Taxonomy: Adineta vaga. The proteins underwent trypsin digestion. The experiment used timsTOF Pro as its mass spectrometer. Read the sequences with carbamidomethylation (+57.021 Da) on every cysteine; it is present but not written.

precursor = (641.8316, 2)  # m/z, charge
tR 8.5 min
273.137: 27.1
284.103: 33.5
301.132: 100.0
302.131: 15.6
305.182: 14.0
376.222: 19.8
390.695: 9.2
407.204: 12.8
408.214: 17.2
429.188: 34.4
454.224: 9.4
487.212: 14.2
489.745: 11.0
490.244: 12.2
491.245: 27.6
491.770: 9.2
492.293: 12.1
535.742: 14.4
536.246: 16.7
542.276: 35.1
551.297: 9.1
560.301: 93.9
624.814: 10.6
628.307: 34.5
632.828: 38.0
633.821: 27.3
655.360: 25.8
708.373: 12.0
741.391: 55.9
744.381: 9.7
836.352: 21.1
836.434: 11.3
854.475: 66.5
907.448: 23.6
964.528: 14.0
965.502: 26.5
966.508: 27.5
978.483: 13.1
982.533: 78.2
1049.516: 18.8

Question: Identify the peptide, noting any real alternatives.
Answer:
  YHQLLHDAASK: 99%

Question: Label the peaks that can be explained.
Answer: {"305.182": "y(3)", "376.222": "y(4)", "491.245": "y(5)", "628.307": "y(6)", "741.391": "y(7)", "854.475": "y(8)", "982.533": "y(9)", "491.770": "y(9)^2", "560.301": "y(10)^2", "301.132": "b(2)", "429.188": "b(3)", "542.276": "b(4)", "655.360": "b(5)", "907.448": "b(7)", "454.224": "b(7)^2", "978.483": "b(8)", "489.745": "b(8)^2", "1049.516": "b(9)", "964.528": "y(9)-H2O", "965.502": "y(9)-NH3", "551.297": "y(10)-H2O^2", "273.137": "a(2)", "632.828": "precursor-H2O^2", "492.293": "internal HQLL", "490.244": "b(8)^2 isotope", "966.508": "y(9)-NH3 isotope"}